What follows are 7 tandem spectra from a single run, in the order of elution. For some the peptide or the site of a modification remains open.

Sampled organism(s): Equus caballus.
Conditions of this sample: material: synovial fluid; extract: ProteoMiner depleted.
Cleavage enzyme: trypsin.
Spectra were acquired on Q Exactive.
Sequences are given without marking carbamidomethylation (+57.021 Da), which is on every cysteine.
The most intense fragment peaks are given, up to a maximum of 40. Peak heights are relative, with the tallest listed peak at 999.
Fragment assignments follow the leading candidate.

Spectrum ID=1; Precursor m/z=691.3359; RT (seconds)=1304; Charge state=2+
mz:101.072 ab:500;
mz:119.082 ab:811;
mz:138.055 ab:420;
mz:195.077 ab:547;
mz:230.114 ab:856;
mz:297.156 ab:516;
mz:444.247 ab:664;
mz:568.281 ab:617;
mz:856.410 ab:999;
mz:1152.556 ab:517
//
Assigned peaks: y4 (444.247) | y8 (856.410) | y11 +PAQ (1152.556) | b2 +TQ (230.114) | int. QPA (297.156) | Imm-Q (101.072)
Match: TQPAQPADEPAEK [90%]
Monoisotopic mass: 1380.6521 Da; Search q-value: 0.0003

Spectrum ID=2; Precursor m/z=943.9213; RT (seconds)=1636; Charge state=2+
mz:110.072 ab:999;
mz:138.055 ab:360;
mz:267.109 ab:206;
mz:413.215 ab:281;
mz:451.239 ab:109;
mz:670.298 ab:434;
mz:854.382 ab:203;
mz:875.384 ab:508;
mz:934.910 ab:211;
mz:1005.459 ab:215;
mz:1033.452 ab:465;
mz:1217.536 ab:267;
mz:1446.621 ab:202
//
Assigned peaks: y3 +HEK (413.215) | y5 +PC (670.298) | y7 +PS (854.382) | b7 (875.384) | b9 +GT (1033.452) | b11 +PS (1217.536) | a9 (1005.459) | precursor-H2O++ (934.910) | int. HE (267.109) | Imm-H (110.072)
Match: AQRFCPDGTPSPCHEK [90%]
Monoisotopic mass: 1885.8200 Da; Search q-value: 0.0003

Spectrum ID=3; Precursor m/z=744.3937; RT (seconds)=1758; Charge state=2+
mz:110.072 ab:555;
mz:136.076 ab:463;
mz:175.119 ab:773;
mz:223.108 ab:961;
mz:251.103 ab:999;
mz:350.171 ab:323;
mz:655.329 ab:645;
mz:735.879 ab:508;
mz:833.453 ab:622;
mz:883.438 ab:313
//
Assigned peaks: y1 +R (175.119) | y5 (655.329) | y7 +LD (883.438) | b2 +SY (251.103) | b3 +V (350.171) | b7 (833.453) | a2 (223.108) | precursor-NH3++ (735.879) | Imm-H (110.072) | Imm-Y (136.076)
Match: SYVVRLDNHQTR [90%]
Monoisotopic mass: 1486.7641 Da; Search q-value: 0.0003

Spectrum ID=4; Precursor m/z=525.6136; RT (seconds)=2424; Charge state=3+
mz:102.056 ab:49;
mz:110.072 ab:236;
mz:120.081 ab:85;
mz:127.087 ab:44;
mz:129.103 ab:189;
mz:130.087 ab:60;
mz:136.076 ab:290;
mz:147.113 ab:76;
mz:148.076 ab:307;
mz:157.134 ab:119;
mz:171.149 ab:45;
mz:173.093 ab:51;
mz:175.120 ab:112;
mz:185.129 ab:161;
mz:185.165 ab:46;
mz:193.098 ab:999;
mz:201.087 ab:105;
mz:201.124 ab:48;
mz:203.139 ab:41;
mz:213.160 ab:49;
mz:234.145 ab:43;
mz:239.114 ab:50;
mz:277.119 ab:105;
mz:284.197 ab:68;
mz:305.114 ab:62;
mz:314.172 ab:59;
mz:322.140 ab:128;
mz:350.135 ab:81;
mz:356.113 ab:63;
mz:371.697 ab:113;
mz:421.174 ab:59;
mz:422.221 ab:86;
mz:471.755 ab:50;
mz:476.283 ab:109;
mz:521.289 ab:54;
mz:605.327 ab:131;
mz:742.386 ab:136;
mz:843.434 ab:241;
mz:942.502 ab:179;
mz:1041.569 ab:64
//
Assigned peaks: y1 +R (175.120) | b3 +LLG (284.197) | b8 (742.386) | b9 +T (843.434)
Match: LLGAWGGSTSGWARR [40%]

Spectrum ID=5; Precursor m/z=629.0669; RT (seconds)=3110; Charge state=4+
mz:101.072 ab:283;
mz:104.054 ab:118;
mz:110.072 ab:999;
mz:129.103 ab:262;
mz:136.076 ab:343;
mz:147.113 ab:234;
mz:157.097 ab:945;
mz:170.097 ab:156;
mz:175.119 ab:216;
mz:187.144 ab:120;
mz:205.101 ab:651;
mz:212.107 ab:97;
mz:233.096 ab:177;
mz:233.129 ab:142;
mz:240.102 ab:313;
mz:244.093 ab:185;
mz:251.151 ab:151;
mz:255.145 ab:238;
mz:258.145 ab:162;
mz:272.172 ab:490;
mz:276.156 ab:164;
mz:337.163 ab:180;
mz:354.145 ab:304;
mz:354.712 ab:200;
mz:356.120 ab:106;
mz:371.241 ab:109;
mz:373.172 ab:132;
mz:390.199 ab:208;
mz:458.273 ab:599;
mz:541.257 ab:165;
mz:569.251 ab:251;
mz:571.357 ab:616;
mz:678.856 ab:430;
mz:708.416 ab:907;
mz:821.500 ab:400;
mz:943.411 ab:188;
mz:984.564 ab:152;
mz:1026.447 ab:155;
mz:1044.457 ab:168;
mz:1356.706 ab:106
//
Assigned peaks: y1 +R (175.119) | y2 +P (272.172) | y3 +V (371.241) | y4 +S (458.273) | y5 +L (571.357) | y6 +H (708.416) | y6++ (354.712) | y7 +L (821.500) | y8 +Y (984.564) | y13 (1356.706) | y13++ (678.856) | b2 +TM (233.096) | b5 +QAH (569.251) | b8 +PYN (943.411) | b9 +T (1044.457) | y2-NH3 (255.145) | b9-H2O (1026.447) | a2 (205.101) | a5 (541.257) | int. LH (251.151) | int. QAH (337.163) | Imm-Q (101.072) | Imm-M (104.054) | Imm-H (110.072) | Imm-Y (136.076)
Match: TMQAHPYNTLGGSGNYLHLSVPR [99%]
Monoisotopic mass: 2512.2281 Da; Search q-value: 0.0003

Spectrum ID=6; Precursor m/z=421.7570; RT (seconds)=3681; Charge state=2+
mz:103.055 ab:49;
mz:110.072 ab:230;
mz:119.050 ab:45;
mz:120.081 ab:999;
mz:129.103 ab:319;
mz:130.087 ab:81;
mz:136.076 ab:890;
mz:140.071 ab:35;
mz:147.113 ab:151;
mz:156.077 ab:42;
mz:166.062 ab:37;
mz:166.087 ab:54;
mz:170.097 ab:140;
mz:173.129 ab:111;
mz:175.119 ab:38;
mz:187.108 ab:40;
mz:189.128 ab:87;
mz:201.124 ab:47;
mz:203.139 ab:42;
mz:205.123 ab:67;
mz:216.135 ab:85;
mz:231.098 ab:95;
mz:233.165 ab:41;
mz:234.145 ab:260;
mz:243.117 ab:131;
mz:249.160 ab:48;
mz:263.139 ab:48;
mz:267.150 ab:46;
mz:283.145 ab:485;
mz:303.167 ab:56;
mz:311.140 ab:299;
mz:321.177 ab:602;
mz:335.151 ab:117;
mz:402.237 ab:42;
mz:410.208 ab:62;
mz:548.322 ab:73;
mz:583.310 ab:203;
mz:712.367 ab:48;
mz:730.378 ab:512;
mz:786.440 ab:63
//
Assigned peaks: none made
Match: unknown

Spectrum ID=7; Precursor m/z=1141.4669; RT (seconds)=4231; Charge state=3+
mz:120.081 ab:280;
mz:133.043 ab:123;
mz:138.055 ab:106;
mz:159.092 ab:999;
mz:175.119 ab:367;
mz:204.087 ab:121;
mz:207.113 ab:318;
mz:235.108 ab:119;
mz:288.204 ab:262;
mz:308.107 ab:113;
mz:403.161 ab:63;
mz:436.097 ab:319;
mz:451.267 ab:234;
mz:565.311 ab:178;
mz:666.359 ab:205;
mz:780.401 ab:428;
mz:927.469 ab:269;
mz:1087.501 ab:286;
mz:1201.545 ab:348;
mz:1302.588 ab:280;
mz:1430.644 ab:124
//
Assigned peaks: y1 +R (175.119) | y2 +L (288.204) | y3 +Y (451.267) | y4 +N (565.311) | y5 +T (666.359) | y6 +N (780.401) | y7 +F (927.469) | y8 +C (1087.501) | y9 +N (1201.545) | y10 +T (1302.588) | y11 +Q (1430.644) | b2 +SF (235.108) | a2 (207.113) | int. FC (308.107) | int. WTD (403.161) | int. CCD (436.097) | Imm-F (120.081) | Imm-C(cam) (133.043) | Imm-W (159.092)
Match: SFWTDSAFCCDLNSGDEQTNCFNTNYLR [90%]
Monoisotopic mass: 3421.3710 Da; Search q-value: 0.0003